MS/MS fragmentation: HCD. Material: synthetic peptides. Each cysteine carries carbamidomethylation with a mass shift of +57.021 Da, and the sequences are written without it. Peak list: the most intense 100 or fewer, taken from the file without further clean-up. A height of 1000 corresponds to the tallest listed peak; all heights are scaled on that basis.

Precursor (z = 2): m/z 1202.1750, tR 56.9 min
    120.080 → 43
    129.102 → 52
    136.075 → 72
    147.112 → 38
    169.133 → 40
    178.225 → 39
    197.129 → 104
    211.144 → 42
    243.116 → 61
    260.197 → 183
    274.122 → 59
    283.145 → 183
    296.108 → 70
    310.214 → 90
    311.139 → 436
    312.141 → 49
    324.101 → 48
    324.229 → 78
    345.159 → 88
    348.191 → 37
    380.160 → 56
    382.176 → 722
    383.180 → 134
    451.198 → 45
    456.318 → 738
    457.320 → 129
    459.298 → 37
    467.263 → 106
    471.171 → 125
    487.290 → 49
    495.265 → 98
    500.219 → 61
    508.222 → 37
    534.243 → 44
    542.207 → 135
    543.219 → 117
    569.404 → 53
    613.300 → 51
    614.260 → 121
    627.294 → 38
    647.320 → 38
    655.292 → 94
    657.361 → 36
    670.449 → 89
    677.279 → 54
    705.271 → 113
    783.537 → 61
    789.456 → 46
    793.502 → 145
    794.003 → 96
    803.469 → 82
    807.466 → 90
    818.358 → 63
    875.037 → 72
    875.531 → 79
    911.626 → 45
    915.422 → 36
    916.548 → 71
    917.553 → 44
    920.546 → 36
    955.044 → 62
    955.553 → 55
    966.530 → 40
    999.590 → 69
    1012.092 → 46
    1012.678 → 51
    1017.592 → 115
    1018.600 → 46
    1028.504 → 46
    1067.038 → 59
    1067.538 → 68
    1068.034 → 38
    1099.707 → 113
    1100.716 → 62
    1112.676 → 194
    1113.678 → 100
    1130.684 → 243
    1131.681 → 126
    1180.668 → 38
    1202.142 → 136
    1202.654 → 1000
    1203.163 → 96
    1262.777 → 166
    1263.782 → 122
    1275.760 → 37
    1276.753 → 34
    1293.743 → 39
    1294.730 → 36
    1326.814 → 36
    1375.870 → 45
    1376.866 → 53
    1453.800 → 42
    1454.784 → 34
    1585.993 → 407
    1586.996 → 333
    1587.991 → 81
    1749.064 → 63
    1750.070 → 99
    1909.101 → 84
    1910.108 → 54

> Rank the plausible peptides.
FYAICYPLLYSTKITIPVIK
Estimated confidence: confident

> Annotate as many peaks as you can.
  120.08 F immonium
  129.10 y1-H2O+
  136.08 Y immonium
  147.11 y1+
  169.13 int PV-CO
  197.13 int PV
  211.14 int PL
  260.20 y2+
  274.12 int IC
  283.15 a2+
  296.11 int CY-CO
  310.21 int IPV
  311.14 b2+
  312.14 b2+ isotope
  324.10 int CY
  324.23 int PLL
  345.16 int AIC
  348.19 int YAI
  382.18 b3+
  383.18 b3+ isotope
  456.32 y4+
  457.32 y4+ isotope
  467.26 a4+
  487.29 int YPLL
  495.27 b4+
  508.22 int YAIC
  534.24 int ICYP
  569.40 y5+
  627.29 a5+
  655.29 b5+
  670.45 y6+
  783.54 y7+
  793.50 y14++
  794.00 y14++ isotope
  818.36 b6+
  875.04 y15++
  875.53 y15++ isotope
  911.63 y8+
  915.42 b7+
  955.04 y16++
  955.55 y16++ isotope
  1012.68 y9+
  1028.50 b8+
  1099.71 y10+
  1100.72 y10+ isotope
  1262.78 y11+
  1263.78 y11+ isotope
  1375.87 y12+
  1376.87 y12+ isotope
  1585.99 y14+
  1587.00 y14+ isotope
  1587.99 y14+ 2nd isotope
  1749.06 y15+
  1750.07 y15+ isotope
  1909.10 y16+
  1910.11 y16+ isotope